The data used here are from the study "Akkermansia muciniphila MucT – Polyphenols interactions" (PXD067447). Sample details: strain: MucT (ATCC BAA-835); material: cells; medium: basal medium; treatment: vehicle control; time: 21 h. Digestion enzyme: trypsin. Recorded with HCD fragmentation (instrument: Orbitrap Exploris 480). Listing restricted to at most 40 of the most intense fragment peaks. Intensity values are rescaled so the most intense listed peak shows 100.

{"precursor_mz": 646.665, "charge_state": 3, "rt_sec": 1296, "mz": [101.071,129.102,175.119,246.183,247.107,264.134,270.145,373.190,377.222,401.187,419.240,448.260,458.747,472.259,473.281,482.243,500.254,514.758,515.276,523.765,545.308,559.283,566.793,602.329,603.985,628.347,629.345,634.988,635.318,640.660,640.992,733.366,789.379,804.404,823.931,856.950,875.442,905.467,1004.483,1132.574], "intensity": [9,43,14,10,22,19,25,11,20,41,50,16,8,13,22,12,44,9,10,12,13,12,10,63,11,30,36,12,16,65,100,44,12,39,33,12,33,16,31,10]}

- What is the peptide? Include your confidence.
  QYGSEKLKEAAMEQVAR (confidence 0.99)

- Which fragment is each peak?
  175.119,y1
473.281,y4
602.329,y5
733.366,y6
804.404,y7
875.442,y8
1004.483,y9
1132.574,y10
566.793,y10^2
823.931,y15^2
905.467,y16^2
789.379,b7-17
458.747,b8-18^2
523.765,b9-17^2
559.283,b10-17^2
101.071,a1
264.134,a2
640.660,prec-18^3
640.992,prec-17^3